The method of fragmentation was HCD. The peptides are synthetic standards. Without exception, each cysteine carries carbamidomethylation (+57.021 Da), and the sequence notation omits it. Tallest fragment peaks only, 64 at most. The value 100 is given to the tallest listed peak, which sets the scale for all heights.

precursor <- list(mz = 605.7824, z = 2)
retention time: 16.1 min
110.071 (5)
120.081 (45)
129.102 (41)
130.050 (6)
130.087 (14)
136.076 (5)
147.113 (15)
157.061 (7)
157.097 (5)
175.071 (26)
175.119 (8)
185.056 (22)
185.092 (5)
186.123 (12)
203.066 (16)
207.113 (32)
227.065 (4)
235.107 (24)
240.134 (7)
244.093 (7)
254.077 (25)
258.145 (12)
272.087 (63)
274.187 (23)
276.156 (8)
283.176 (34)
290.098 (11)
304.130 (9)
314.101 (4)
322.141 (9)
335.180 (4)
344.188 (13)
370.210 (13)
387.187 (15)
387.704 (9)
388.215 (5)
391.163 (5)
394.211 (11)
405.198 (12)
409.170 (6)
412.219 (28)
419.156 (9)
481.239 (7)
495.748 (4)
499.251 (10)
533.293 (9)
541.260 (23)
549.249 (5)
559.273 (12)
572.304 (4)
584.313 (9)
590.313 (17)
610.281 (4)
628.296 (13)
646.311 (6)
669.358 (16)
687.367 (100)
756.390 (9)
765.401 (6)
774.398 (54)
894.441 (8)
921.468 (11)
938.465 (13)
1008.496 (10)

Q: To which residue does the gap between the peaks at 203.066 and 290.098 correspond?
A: A difference of 87.032 is observed; it matches serine (S), residue mass 87.032.

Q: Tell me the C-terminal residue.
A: Lysine, K.

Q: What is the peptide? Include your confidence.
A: DSSFSPGKEEK (confidence 0.99)

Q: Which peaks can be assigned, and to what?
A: 147.11 is y1; 276.16 is y2; 405.20 is y3; 533.29 is y4; 590.31 is y5; 687.37 is y6; 344.19 is y6^2; 774.40 is y7; 387.70 is y7^2; 921.47 is y8; 1008.50 is y9; 203.07 is b2; 290.10 is b3; 129.10 is y1-H2O; 130.09 is y1-NH3; 258.15 is y2-H2O; 387.19 is y3-H2O; 572.30 is y5-H2O; 669.36 is y6-H2O; 335.18 is y6-H2O^2; 756.39 is y7-H2O; 495.75 is y9-H2O^2; 185.06 is b2-H2O; 272.09 is b3-H2O; 419.16 is b4-H2O; 175.07 is a2; 157.10 is SP-CO internal; 185.09 is SP internal; 186.12 is GK internal; 207.11 is SF-CO internal; 235.11 is SF internal; 283.18 is PGK internal; 304.13 is SSF-H2O internal; 322.14 is SSF internal; 370.21 is SPGK internal; 409.17 is SSFS internal; 412.22 is PGKE internal; 541.26 is PGKEE internal; 120.08 is imm F

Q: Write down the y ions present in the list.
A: y1, y2, y3, y4, y5, y6, y7, y8 and y9.